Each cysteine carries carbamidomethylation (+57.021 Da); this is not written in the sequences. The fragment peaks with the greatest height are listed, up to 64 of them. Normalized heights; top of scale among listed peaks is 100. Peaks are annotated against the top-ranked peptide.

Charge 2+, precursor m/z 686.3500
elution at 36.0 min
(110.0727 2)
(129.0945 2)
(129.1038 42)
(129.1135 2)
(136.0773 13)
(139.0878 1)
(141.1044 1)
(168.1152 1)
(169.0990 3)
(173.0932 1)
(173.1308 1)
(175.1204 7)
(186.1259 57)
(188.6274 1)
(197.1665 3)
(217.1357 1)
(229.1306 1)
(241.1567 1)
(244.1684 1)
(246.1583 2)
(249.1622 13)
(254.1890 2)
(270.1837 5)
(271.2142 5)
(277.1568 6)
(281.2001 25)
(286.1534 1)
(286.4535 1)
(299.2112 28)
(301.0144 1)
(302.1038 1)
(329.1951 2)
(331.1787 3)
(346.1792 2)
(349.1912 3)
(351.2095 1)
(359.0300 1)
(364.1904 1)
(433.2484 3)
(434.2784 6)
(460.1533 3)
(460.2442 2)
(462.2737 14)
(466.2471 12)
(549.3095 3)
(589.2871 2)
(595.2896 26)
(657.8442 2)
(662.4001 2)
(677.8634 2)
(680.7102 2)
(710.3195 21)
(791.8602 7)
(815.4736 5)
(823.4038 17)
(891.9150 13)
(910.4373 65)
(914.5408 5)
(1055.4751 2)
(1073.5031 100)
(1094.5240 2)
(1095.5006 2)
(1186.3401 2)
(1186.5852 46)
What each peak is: 175.1204 is y1 +R | 246.1583 is y2 +A | 466.2471 is y4 +GY | 595.2896 is y5 +E | 710.3195 is y6 +N[Deamidated] | 823.4038 is y7 +L | 910.4373 is y8 +S | 1073.5031 is y9 +Y | 1186.5852 is y10 +I | 657.8442 is y11(2+) +K | 186.1259 is b2 +GK | 299.2112 is b3 +I | 462.2737 is b4 +Y | 549.3095 is b5 +S | 662.4001 is b6 +L | 229.1306 is y2-NH3 | 168.1152 is b2-H2O | 169.0990 is b2-NH3 | 281.2001 is b3-H2O | 271.2142 is a3 | 434.2784 is a4 | 249.1622 is internal IY-CO | 277.1568 is internal IY | 302.1038 is internal N[Deamidated]EG | 346.1792 is internal IYS-H2O | 364.1904 is internal IYS | 129.1135 is imm(R) | 136.0773 is imm(Y)
Leading candidate: GKIYSLN[Deamidated]EGYAR 0.99
Molecular formula: C61H94N16O20
Monoisotopic mass: 1370.6830 Da
Mass error: +1.8 ppm
Protein: Fructose-1,6-bisphosphatase 1 (FBP1, P09467)
Residues: 207-218
Protein's organism: Homo sapiens
Measured neutral mass: 1370.685 Da

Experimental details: The sample was taken from Homo sapiens. The proteins had been digested by trypsin. Fragmented using HCD.